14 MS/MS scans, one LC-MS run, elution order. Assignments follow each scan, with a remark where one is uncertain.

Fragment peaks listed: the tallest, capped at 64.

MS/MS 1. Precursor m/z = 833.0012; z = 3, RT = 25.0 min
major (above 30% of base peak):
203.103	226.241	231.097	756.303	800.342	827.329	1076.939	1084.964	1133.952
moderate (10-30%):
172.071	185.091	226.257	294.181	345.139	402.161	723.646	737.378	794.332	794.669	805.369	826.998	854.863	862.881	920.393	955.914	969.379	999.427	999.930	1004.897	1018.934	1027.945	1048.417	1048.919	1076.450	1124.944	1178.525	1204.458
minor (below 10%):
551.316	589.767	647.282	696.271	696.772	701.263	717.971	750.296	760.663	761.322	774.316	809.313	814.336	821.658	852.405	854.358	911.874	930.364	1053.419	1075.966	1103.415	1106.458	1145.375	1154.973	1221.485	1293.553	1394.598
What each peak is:
- internal NG, 172.071
- a2, 203.103
- b2, 231.097
- y2, 294.181
- b3, 345.139
- b4, 402.161
- y4, 551.316
- y11-H3PO4++, 589.767
- y12-H3PO4++, 647.282
- y12++, 696.271
- y12++ M+1, 696.772
- y6, 737.378
- y21+++, 756.303
- b16-H3PO4++, 774.316
- prec-H3PO4+++, 800.342
- y15-H3PO4++, 805.369
- prec-H2O+++, 826.998
- prec-NH3+++, 827.329
- y7, 852.405
- y15++, 854.358
- y15++ M+1, 854.863
- y16-H3PO4++, 862.881
- y16++, 911.874
- y17-H3PO4++, 920.393
- y18-H3PO4++, 955.914
- y17++, 969.379
- y19-H3PO4++, 999.427
- y19-H3PO4++ M+1, 999.930
- y18++, 1004.897
- y20-H3PO4++, 1027.945
- y19++, 1048.417
- y19++ M+1, 1048.919
- b21-H3PO4++, 1053.419
- y20++, 1076.939
- y21-H3PO4++, 1084.964
- b11, 1106.458
- y21-H2O++, 1124.944
- y21++, 1133.952
- y11-H3PO4, 1178.525
- b12-NH3, 1204.458
- b12, 1221.485
- y12-H3PO4, 1293.553
- y13-H3PO4, 1394.598
Interpretation: TENGSADDSKTN[+0.9840]GS[+79.9663]AEDGEKEFK
Match probability: 90%
Calculated mass: 2495.9813 Da; Bond coverage: 13 of 22; Residues whose order the peaks leave open: T1-E2, S9-T11, G13-E16, G18-E19, K20-E21, F22-K23

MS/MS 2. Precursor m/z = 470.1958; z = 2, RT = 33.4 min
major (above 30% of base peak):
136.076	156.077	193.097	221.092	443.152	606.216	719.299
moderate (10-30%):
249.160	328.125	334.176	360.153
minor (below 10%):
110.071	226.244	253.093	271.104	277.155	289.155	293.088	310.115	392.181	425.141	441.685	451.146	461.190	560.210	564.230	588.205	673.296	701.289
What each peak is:
- Imm-H, 110.071
- Imm-Y, 136.076
- y1, 156.077
- a2, 193.097
- b2, 221.092
- internal YL-CO, 249.160
- y2-H2O, 253.093
- y2, 271.104
- internal YL, 277.155
- y3-H2O, 310.115
- y3, 328.125
- b3, 334.176
- y6++, 360.153
- internal LYD, 392.181
- y4-H2O, 425.141
- y7++, 441.685
- y4, 443.152
- internal YDGD, 451.146
- prec-H2O++, 461.190
- y5-H2O, 588.205
- y5, 606.216
- y6-H2O, 701.289
- y6, 719.299
Interpretation: GYLYDGDH
Match probability: 99%
Calculated mass: 938.3770 Da; Bond coverage: 7 of 7; Species: Arabidopsis thaliana; Termini: one end was not made by the enzyme; Residues whose order the peaks leave open: none

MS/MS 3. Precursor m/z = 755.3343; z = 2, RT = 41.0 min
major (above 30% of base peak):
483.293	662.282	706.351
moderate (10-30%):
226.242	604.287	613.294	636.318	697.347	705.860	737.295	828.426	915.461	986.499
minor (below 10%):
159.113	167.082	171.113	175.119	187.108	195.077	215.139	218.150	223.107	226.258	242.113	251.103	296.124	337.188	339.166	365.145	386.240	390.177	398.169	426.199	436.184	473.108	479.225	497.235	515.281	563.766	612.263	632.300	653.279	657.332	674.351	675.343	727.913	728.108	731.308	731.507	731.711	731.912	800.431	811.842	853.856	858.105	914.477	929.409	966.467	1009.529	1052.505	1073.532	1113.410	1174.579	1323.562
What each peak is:
- a2, 159.113
- y1, 175.119
- b2, 187.108
- b6-H3PO4, 497.235
- y12-H3PO4++, 613.294
- y5, 632.300
- y12-H2O++, 653.279
- y12++, 662.282
- prec-H3PO4++, 706.351
- y7, 828.426
- y8, 915.461
- y12, 1323.562
Interpretation: SVPGS[+79.9663]SSPVENVDR
Match probability: 35%
Runners-up: SVPGSS[+79.9663]SPVENVDR - 25%
Localization is not certain.

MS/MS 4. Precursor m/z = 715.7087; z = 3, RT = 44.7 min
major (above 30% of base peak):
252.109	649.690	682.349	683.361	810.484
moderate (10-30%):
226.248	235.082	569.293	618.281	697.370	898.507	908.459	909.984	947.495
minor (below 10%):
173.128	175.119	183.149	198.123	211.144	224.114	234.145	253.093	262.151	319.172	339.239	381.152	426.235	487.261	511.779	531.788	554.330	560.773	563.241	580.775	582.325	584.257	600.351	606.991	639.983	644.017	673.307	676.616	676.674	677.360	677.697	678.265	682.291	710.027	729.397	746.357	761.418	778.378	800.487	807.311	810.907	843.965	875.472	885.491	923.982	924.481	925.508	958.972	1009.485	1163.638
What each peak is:
- a2, 224.114
- y2, 234.145
- b2-NH3, 235.082
- b2, 252.109
- internal PIK, 339.239
- y11++, 582.325
- b11++, 673.307
- prec-NH3+++, 710.027
- y14-H3PO4++, 729.397
- y14++, 778.378
- y8, 800.487
- y17-H3PO4++, 898.507
- y17++, 947.495
- y11, 1163.638
Interpretation: NHPIKPQS[+79.9663]PEHPGSVILSK
Match probability: 50%

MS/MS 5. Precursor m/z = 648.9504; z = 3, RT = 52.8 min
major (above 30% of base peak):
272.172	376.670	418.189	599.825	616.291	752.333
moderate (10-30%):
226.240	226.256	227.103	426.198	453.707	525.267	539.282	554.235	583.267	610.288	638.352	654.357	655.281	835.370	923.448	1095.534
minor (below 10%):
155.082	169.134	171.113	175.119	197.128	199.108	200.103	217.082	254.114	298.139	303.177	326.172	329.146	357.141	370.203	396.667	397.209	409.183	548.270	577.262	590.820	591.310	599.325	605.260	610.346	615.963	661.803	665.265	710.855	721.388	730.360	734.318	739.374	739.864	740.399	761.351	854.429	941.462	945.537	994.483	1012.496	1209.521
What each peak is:
- a2, 169.134
- internal TP-CO, 171.113
- y1, 175.119
- b2, 197.128
- internal TP, 199.108
- internal AQ, 200.103
- internal TN[+0.9840], 217.082
- internal PE, 227.103
- y2, 272.172
- internal PEA, 298.139
- b3, 326.172
- internal EAQ, 329.146
- y6++, 376.670
- b4, 397.209
- y7-H2O++, 418.189
- internal PEAQ, 426.198
- y8-H2O++, 453.707
- b5, 525.267
- internal PEAQI, 539.282
- y4, 554.235
- y11-H3PO4++, 605.260
- prec-H3PO4+++, 616.291
- b6, 638.352
- y6-H3PO4, 654.357
- y5, 655.281
- y12-H3PO4++, 661.803
- b7-H2O, 721.388
- y6-H2O, 734.318
- y6, 752.333
- y14-H3PO4++, 761.351
- y7-H2O, 835.370
- b8, 854.429
- b9-H3PO4, 923.448
- b10-H3PO4, 994.483
- b11-H3PO4, 1095.534
- y11-H3PO4, 1209.521
Interpretation: VPEAQITN[+0.9840]S[+79.9663]ATPTTT[+79.9663]PR
Match probability: 90%
Calculated mass: 1943.8279 Da; Bond coverage: 11 of 16; Residues whose order the peaks leave open: V1-P2, T7-N8, S9-T11, T14-T15

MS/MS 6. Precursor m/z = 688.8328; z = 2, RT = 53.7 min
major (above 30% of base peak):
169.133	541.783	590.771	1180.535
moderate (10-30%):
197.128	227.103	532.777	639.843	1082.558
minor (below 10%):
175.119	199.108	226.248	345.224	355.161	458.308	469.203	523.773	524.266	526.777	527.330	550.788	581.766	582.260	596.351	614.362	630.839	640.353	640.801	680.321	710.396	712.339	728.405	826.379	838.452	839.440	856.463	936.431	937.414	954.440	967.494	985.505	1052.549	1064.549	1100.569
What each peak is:
- a2, 169.133
- y1, 175.119
- b2, 197.128
- internal PE-CO, 199.108
- internal PE, 227.103
- y3, 345.224
- internal PEQ, 355.161
- y4, 458.308
- internal PEQN, 469.203
- y5-H3PO4, 527.330
- y10-H3PO4++, 541.783
- y10-H2O++, 581.766
- y10-NH3++, 582.260
- y10++, 590.771
- y6-H3PO4, 614.362
- prec-H3PO4++, 639.843
- prec-NH3++, 680.321
- y6, 712.339
- y7-H3PO4, 728.405
- y7, 826.379
- y8-H3PO4, 856.463
- y8-H2O, 936.431
- y8-NH3, 937.414
- y8, 954.440
- y9-H3PO4, 985.505
- y10-H3PO4, 1082.558
- y10, 1180.535
Interpretation: PVPEQNSS[+79.9663]LGLR
Match probability: 75%
Runners-up: PVPEQNS[+79.9663]SLGLR - 25%
Localization is not certain.
Species: Arabidopsis thaliana

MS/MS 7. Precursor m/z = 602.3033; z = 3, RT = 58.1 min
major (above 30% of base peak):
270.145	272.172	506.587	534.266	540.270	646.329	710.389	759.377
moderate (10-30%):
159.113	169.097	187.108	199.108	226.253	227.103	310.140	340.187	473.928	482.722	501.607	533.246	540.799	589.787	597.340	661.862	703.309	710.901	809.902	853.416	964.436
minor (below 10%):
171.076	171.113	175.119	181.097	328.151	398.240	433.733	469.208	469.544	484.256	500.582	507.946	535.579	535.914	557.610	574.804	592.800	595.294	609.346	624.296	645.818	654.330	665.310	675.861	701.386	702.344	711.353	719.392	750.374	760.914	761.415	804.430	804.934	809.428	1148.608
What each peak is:
- a2, 159.113
- b2-H2O, 169.097
- internal TP-CO, 171.113
- y1, 175.119
- internal TP-H2O, 181.097
- b2, 187.108
- internal TP, 199.108
- internal PE, 227.103
- b3-H2O, 270.145
- y2, 272.172
- internal TPE-H2O, 310.140
- internal TPE, 328.151
- internal PEI, 340.187
- y8-H3PO4++, 433.733
- y8++, 482.722
- y9-H3PO4++, 484.256
- y13+++, 506.587
- y9++, 533.246
- y14+++, 540.270
- y10-H3PO4++, 540.799
- y10++, 589.787
- y11-H3PO4++, 597.340
- y11++, 646.329
- y12-H3PO4++, 661.862
- y12-NH3++, 702.344
- y13-H3PO4++, 710.389
- y13-H2O++, 750.374
- y13++, 759.377
- y14-H3PO4++, 760.914
- y14-H3PO4++ M+1, 761.415
- y15-H3PO4++, 804.430
- y15-H3PO4++ M+1, 804.934
- y14++, 809.902
- y15++, 853.416
- y8, 964.436
Interpretation: VSTPEILTPSGQRS[+79.9663]PR
Match probability: 95%
Calculated mass: 1803.8880 Da; Bond coverage: 9 of 15; Residues whose order the peaks leave open: P4-E5, P9-S14

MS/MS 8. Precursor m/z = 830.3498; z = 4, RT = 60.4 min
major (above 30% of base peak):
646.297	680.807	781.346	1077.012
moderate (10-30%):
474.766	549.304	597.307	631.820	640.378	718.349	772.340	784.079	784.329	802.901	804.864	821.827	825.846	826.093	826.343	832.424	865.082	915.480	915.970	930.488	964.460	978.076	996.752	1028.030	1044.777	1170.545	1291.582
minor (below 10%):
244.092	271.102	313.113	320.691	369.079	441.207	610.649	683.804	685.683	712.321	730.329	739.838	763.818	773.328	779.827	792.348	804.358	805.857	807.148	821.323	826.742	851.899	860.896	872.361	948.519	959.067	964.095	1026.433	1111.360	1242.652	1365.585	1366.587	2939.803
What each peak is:
- b3, 244.092
- b4-H3PO4, 313.113
- y12++, 739.838
- y13++, 804.358
- y13++ M+1, 804.864
- prec-H3PO4++++, 805.857
- prec-H2O++++, 825.846
- prec-NH3++++, 826.093
- prec-NH3++++ M+1, 826.343
- y14-H2O++, 851.899
- y14++, 860.896
- y27+++, 1044.777
- y11, 1365.585
- y11 M+1, 1366.587
Interpretation: ADGS[+79.9663]GGENQERSSDQIELDDDDFQETRPK
Match probability: 45%
Runners-up: ADGSGGENQERSS[+79.9663]DQIELDDDDFQETRPK - 25%; ADGSGGENQERS[+79.9663]SDQIELDDDDFQETRPK - 25%
Localization is not certain.
Species: Arabidopsis thaliana

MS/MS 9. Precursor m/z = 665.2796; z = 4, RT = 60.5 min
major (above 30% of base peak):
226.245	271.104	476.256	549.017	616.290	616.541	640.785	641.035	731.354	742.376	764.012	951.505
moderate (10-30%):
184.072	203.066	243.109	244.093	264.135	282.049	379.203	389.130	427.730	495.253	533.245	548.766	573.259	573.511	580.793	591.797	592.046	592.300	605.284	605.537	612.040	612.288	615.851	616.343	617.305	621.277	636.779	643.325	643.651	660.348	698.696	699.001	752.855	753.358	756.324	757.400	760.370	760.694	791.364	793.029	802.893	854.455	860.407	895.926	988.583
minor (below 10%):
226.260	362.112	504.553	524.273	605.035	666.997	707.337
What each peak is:
- b2-H3PO4, 184.072
- b3-H3PO4, 271.104
- b2, 282.049
- internal PPS[+79.9663], 362.112
- y6++, 379.203
- y7++, 427.730
- y8++, 476.256
- y20++++, 573.259
- y20++++ M+1, 573.511
- prec-H3PO4++++, 640.785
- prec-H3PO4++++ M+1, 641.035
- y5-NH3, 643.325
- y17+++, 643.651
- y5, 660.348
- y14-H3PO4++, 742.376
- y6, 757.400
- y20+++, 764.012
- y14++, 791.364
- y21+++, 793.029
- y7, 854.455
- y8, 951.505
Interpretation: NS[+79.9663]SPPS[+79.9663]PLHPAASHS[+79.9663]PPPPQPYR
Match probability: 35%
Runners-up: NSS[+79.9663]PPS[+79.9663]PLHPAASHS[+79.9663]PPPPQPYR - 20%; NS[+79.9663]SPPS[+79.9663]PLHPAAS[+79.9663]HSPPPPQPYR - 20%; NSS[+79.9663]PPS[+79.9663]PLHPAAS[+79.9663]HSPPPPQPYR - 10%
Localization is not certain.

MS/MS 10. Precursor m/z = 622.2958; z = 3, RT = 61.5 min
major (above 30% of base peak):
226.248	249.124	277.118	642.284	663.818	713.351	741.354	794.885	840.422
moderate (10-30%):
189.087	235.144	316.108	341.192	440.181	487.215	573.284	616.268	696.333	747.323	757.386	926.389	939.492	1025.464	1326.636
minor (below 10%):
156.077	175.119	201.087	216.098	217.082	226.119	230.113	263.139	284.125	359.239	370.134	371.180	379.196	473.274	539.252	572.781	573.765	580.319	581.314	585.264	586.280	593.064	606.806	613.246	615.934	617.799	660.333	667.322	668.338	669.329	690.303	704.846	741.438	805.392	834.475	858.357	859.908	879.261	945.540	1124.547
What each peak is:
- internal SQ, 216.098
- internal YV-CO, 235.144
- a2, 249.124
- internal YV, 263.139
- b2, 277.118
- y3, 341.192
- y7++, 371.180
- b3, 440.181
- b4, 539.252
- y5, 585.264
- y6, 642.284
- y13++, 663.818
- y14-NH3++, 704.846
- y14++, 713.351
- y7, 741.354
- y15++, 794.885
- y8, 840.422
- b8, 926.389
- y9, 939.492
- b9, 1025.464
- y13, 1326.636
Interpretation: FEYVN[+0.9840]GSQVVVGDEHGK
Match probability: 90%
Calculated mass: 1863.8639 Da; Bond coverage: 9 of 16; Residues whose order the peaks leave open: F1-E2, N5-Q8, D13-E14, H15-K17

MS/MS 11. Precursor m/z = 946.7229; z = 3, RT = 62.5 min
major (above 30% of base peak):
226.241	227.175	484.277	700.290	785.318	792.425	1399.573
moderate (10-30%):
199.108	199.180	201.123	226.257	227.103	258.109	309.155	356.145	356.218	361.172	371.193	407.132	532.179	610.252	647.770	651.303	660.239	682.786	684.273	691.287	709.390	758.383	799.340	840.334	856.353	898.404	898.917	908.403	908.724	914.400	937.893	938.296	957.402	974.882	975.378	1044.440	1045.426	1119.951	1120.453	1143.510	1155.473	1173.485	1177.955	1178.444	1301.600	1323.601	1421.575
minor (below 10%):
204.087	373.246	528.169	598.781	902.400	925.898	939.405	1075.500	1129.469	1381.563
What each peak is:
- internal PT, 199.108
- a2, 199.180
- internal PE, 227.103
- b2, 227.175
- internal EQ, 258.109
- internal PEE, 356.145
- b3, 356.218
- y4, 361.172
- internal LEQ, 371.193
- internal PQT[+79.9663], 407.132
- b4, 484.277
- y5, 528.169
- y13-H3PO4++, 651.303
- y6, 684.273
- y13-H2O++, 691.287
- y13++, 700.290
- b6, 709.390
- y8-H3PO4, 758.383
- y7, 785.318
- b7-H3PO4, 792.425
- y15++, 799.340
- y8, 856.353
- y18-H3PO4++, 925.898
- y9, 957.402
- y18++, 974.882
- y18++ M+1, 975.378
- y10, 1044.440
- y11-H3PO4, 1075.500
- b10-H3PO4, 1143.510
- y11-H2O, 1155.473
- y11, 1173.485
- y21++, 1177.955
- y13-H3PO4, 1301.600
- y13-H2O, 1381.563
- y13, 1399.573
- b12-H2O, 1421.575
Interpretation: ILEQPQT[+79.9663]PSS[+79.9663]PTPEESTATRS[+79.9663]PTGS
Match probability: 75%
Runners-up: ILEQPQT[+79.9663]PS[+79.9663]SPTPEESTATRS[+79.9663]PTGS - 20%
Localization is not certain.

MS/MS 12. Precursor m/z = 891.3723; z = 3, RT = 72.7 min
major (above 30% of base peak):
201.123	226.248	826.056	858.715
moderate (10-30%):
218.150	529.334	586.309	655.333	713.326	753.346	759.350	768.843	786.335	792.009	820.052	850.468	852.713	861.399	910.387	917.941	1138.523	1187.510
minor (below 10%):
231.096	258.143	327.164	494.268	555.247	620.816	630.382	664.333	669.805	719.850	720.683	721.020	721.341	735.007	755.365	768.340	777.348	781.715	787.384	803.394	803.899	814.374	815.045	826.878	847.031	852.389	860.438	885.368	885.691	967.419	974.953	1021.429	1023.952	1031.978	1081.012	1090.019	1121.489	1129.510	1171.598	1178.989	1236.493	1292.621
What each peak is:
- b2, 201.123
- y2, 218.150
- b3, 258.143
- b4-H3PO4, 327.164
- y9++, 494.268
- y5, 529.334
- y11++, 586.309
- y12-H3PO4++, 620.816
- y6, 630.382
- y13-H3PO4++, 664.333
- y12++, 669.805
- y13++, 713.326
- b8-H3PO4, 755.365
- y14-H2O++, 768.340
- y14-NH3++, 768.843
- y14++, 777.348
- y15++, 826.878
- y8, 850.468
- prec-H3PO4+++, 858.715
- y16-H3PO4++, 861.399
- prec-H2O+++, 885.368
- prec-NH3+++, 885.691
- y16++, 910.387
- y17-H3PO4++, 917.941
- y18-H3PO4++, 974.953
- b10-H3PO4, 1021.429
- y18++, 1023.952
- y19-H3PO4++, 1031.978
- y11, 1171.598
- b22-H3PO4++, 1178.989
- y22-H3PO4++, 1187.510
- y22++, 1236.493
Interpretation: TVGS[+79.9663]SNNIS[+79.9663]VQSS[+79.9663]PSHGYTPTIAK
Match probability: 55%
Runners-up: TVGSS[+79.9663]NNIS[+79.9663]VQSS[+79.9663]PSHGYTPTIAK - 40%
Localization is not certain.

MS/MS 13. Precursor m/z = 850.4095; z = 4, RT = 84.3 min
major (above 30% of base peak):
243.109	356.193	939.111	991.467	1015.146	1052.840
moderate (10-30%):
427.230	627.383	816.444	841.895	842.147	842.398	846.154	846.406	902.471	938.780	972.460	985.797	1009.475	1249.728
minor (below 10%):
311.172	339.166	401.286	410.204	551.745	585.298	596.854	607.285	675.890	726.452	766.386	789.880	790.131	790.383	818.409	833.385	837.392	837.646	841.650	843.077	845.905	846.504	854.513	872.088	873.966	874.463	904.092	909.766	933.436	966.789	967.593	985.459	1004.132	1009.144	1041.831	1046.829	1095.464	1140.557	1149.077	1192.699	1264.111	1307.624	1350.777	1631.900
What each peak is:
- b2, 243.109
- b3-NH3, 339.166
- b3, 356.193
- y3, 401.286
- b4-NH3, 410.204
- b4, 427.230
- b6, 585.298
- y10++, 596.854
- y5, 627.383
- y12++, 675.890
- y6, 726.452
- y21+++, 766.386
- y30++++, 789.880
- y30++++ M+1, 790.131
- y30++++ M+2, 790.383
- y15++, 816.444
- prec-H2O++++, 845.905
- prec-NH3++++, 846.154
- prec-NH3++++ M+1, 846.406
- y7, 854.513
- y16++, 873.966
- y16++ M+1, 874.463
- y17++, 902.471
- y25+++, 909.766
- y26+++, 938.780
- y26+++ M+1, 939.111
- y8, 967.593
- y27+++, 972.460
- y28+++, 991.467
- y29+++, 1015.146
- y30+++, 1052.840
- y21-NH3++, 1140.557
- y21++, 1149.077
- y10, 1192.699
- y11, 1249.728
- y12, 1350.777
- y15, 1631.900
Interpretation: NQLAGTSNSNDQNNHGN[+0.9840]GSHTGPQLQVPELLR
Match probability: 98%
Calculated mass: 3397.5995 Da; Bond coverage: 18 of 31; Residues whose order the peaks leave open: N1-Q2, N8-D11, Q12-H15, G18-H20, P23-Q24, P28-E29, L30-R32

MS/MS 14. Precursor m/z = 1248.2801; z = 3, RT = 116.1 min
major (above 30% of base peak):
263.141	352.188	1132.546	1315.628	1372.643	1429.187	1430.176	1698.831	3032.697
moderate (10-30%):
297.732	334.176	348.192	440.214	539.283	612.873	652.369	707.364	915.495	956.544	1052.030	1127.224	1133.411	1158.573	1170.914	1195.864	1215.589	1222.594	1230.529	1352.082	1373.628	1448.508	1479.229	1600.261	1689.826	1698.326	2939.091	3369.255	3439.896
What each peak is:
- b3, 348.192
- internal PVDQ, 440.214
- internal PVDQV, 539.283
- internal PVDQVI, 652.369
- y13++, 707.364
- y9, 956.544
- y30+++, 1132.546
- y21++, 1222.594
- y23++, 1315.628
- y24++, 1372.643
- y25++, 1429.187
- y28++, 1600.261
- b29-NH3++, 1689.826
- b29++, 1698.326
Interpretation: AYIPVDQVINGEEVDQW[+31.9898]VEILDNDRNPIQGGSK
Match probability: 35%

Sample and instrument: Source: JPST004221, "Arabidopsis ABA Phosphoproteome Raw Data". Sample species: Arabidopsis thaliana. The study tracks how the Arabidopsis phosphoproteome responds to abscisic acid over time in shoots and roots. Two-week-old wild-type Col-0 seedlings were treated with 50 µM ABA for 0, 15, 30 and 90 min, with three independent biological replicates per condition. Recorded for this sample: strain: Col-0; genotype: wild type; material: root; treatment: abscisic acid (ABA); dose: 50 µM; time: 0 min; extract: phosphopeptide enrichment (HAMMOC). The digestion used trypsin. Instrument used: Q Exactive. Fragmentation used: HCD.